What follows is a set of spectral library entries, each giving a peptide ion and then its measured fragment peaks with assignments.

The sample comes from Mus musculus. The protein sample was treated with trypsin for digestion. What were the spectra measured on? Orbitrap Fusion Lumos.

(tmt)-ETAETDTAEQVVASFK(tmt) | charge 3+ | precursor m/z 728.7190
101.071 9 imm. Q
102.055 6 imm. E
110.071 5
173.092 7 int. TA
178.325 8
183.112 4
199.071 9 int. TD-H2O
200.139 6 int. QV-CO
201.086 21 int. AE
217.081 7 int. TD
228.134 5 int. QV
230.170 20 cleaved tag
240.097 18 int. EQ-H2O
258.108 14 int. EQ
284.160 11
300.119 16
302.134 5 int. TAE
329.145 8 int. AEQ
343.254 4
359.212 7 b1
372.192 7
376.275 56 y1
381.197 7
429.705 8
438.711 4
460.260 5 b2
471.223 13
475.237 5
480.229 47
489.234 25
501.750 7
515.747 51
523.343 51 y2
524.753 11
531.297 19 b3
562.792 5
580.269 7
580.771 7
589.274 11
598.812 4
610.376 85 y3
660.340 52 b4
663.402 6 y4-H2O
681.412 100 y4
702.837 7
703.339 9
743.377 5 b5-H2O
759.408 5
761.387 22 b5
780.481 88 y5
820.413 5
820.914 8
876.413 62 b6
879.549 16 y6
933.436 5
959.451 21 b7-H2O
977.461 43 b7
987.517 5
988.521 7
1007.607 4 y7
1030.488 11 b8-H2O
1048.498 43 b8
1177.541 43 b9
1305.599 16 b10
Confidence: 99%

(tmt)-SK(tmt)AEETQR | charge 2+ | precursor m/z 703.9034
110.071 3
112.087 3 imm. R-NH3
155.125 2
158.135 3
159.132 9
175.118 27 y1
176.159 4
178.322 23
230.169 21 cleaved tag
248.180 3
303.177 2 y2
313.206 2
317.201 3 b1
404.224 15 y3
428.233 2
437.773 4 b4++
445.260 2
502.294 4 b5++
533.267 15 y4
545.805 2 y7++
552.818 5 b6++
561.330 2
602.849 5
616.328 3
616.847 9 b7++
624.840 8
625.851 12
633.886 11
643.646 5
643.978 3
646.384 5
654.897 14
662.310 3 y5
664.880 3
673.375 3
673.886 29
674.460 4 b2
681.853 4
681.891 12
686.386 5
686.877 8
688.897 5
694.898 20 p-H2O++
695.390 72 p-NH3++
733.347 5 y6
745.495 5 b3
846.546 3 a4
874.538 10 b4
975.587 4 a5
1003.581 14 b5
1074.563 2
1090.611 2 y7
1104.628 5 b6
1177.637 12
1188.644 7
1204.686 4 a7
1230.659 3
1231.648 22
1232.679 12 b7
1233.656 3
1234.660 3
1235.653 5
1248.673 100
1252.680 30
Confidence: 99%

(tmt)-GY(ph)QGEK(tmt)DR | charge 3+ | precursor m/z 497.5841
112.087 4 imm. R-NH3
158.092 3 y1-NH3
175.119 30 y1
176.159 3
178.325 3
216.042 3 imm. Y(ph)
230.170 15 cleaved tag
255.109 2
273.119 3 y2-NH3
287.191 3 b1
290.146 2 y2
315.646 2
324.205 9 y3++
340.798 3
363.790 3
388.726 5 y4++
391.787 4
404.794 2
407.725 3
417.237 3 y5++
425.735 74
433.733 2
434.712 21
441.729 6
443.741 5
451.744 9
452.722 59
455.594 5
464.925 33 p-H3PO4+++
470.733 3
470.929 100
479.745 4
482.249 4
487.765 5
491.581 26 p-H2O+++
502.226 3 a2
515.797 4
530.221 10 b2
547.247 6
587.306 4
601.304 8 b6++
609.825 2
617.822 3
618.322 6
618.833 13
619.824 4
626.828 3
627.327 6
628.831 7
630.284 2 a3
630.377 3 y3-NH3
631.292 7
649.812 3 b7-H2O++
658.299 8
658.816 32 b7++
659.804 11
666.810 15
667.311 27
668.316 30
715.301 7 b4
844.343 6 b5
1159.493 3
1161.509 3
1180.511 3
Confidence: 99%

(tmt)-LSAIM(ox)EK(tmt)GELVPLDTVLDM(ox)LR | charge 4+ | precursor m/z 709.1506
102.055 8 imm. E
175.119 11 y1
183.149 31 int. PL-CO
211.144 13 int. PL
230.170 22 cleaved tag
241.081 8
326.171 27 int. PLD
343.254 8 b1
371.240 14 y3-CH4SO
376.275 10
381.225 11
405.718 7
409.208 15
416.585 10
427.218 10 int. PLDT
435.238 10 y3
435.592 6
470.240 11
473.328 7 a3
486.266 12 y4-CH4SO
501.323 26 b3
544.328 6 int. EK(tmt)G
550.265 21 y4
556.331 6
586.412 6 a4
594.817 14 y10++
599.350 32 y5-CH4SO
614.407 36 b4
624.375 17 b7++
652.886 10 b8++
663.349 54 y5
671.410 7
685.407 41
698.419 9 y6-CH4SO
703.053 11
703.386 23
717.407 88 b9++
720.444 8
720.945 11
727.952 13
739.393 7
741.949 50
759.951 16
762.417 13 y6
773.948 100 b10++
777.487 12
791.484 44
799.466 17 y7-CH4SO
809.485 15
810.430 6
823.482 99 b11++
833.491 7
833.992 21
863.464 16 y7
870.012 6
914.493 27 y8-CH4SO
939.471 12
978.490 30 y8
986.565 8
1027.578 18 b15-H2O++
1073.527 9
1091.574 13 y9
1124.628 39 y10-CH4SO
1188.626 29 y10
Confidence: 99%